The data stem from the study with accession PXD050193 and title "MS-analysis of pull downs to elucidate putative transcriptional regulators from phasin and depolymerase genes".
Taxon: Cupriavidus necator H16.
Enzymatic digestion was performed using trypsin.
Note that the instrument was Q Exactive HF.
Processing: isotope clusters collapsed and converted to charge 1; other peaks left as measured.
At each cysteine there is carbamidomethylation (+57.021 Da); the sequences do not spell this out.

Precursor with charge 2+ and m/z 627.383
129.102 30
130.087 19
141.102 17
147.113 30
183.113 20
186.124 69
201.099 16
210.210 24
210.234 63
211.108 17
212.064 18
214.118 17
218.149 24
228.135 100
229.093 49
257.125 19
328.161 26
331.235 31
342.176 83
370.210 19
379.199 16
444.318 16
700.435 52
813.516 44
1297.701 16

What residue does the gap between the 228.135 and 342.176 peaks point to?
The distance between the peaks is 114.041, which fits the residue mass of asparagine (N), 114.043.

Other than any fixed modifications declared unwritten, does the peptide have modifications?
Negative.

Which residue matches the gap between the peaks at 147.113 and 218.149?
Subtraction gives 71.036, which matches the residue mass of alanine (A) (71.037).

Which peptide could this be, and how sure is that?
INNVIGQALLAK (99%)

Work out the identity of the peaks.
129.102: y1-H2O; 130.087: y1-NH3; 147.113: y1; 186.124: internal NV-CO; 201.099: internal NN-CO; 211.108: b2-NH3; 214.118: internal NV; 218.149: y2; 228.135: b2; 229.093: internal NN; 257.125: internal GQA; 328.161: internal NNV; 331.235: y3; 342.176: b3; 370.210: internal IGQA; 444.318: y4; 700.435: y7; 813.516: y8

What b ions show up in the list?
b2 and b3.

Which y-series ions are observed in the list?
y1, y2, y3, y4, y7 and y8.